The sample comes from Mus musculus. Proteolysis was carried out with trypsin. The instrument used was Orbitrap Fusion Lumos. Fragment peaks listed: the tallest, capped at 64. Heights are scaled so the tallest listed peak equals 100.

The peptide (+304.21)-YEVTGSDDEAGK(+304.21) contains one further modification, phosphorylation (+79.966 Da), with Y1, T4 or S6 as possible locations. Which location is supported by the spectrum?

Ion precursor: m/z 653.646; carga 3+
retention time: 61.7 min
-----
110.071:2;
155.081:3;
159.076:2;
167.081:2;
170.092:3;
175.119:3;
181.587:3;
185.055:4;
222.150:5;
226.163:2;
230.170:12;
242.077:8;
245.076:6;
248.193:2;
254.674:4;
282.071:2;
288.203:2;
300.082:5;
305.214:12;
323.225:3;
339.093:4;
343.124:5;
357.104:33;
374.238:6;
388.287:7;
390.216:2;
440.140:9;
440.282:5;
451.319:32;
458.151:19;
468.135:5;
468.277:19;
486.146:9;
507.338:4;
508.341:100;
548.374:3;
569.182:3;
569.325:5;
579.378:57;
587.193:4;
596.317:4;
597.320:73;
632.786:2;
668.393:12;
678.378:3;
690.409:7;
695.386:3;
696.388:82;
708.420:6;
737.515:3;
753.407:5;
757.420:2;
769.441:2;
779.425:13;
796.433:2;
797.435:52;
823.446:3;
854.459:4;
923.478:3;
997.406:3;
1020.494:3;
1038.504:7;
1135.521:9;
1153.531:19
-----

S6 is the modified position, so the peptide reads (+304.21)-YEVTGS(+79.97)DDEAGK(+304.21). b(4) at 797.435 and b(5) at 854.459 will fit S6 but will not fit T4. Agreement with b(2) at 597.320, b(3) at 696.388 and b(4) at 797.435 is found for S6 but not for Y1.

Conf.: 0.98
Ions assigned: 508.341 -> y(2); 696.388 -> b(3); 597.320 -> b(2); 579.378 -> y(3); 797.435 -> b(4); 451.319 -> y(1); 1153.531 -> b(8)-98; 468.277 -> b(1); 779.425 -> b(4)-18; 305.214 -> whole tag; 668.393 -> a(3); 1038.504 -> b(7)-98; 690.409 -> y(4)-18; 708.420 -> y(4); 245.076 -> DE internal; 440.282 -> a(1); 569.325 -> a(2); 254.674 -> y(2)^2; 854.459 -> b(5); 923.478 -> b(6)-98; 823.446 -> y(5); 678.378 -> b(3)-18; 769.441 -> a(4); 226.163 -> y(1)^2; 159.076 -> TG internal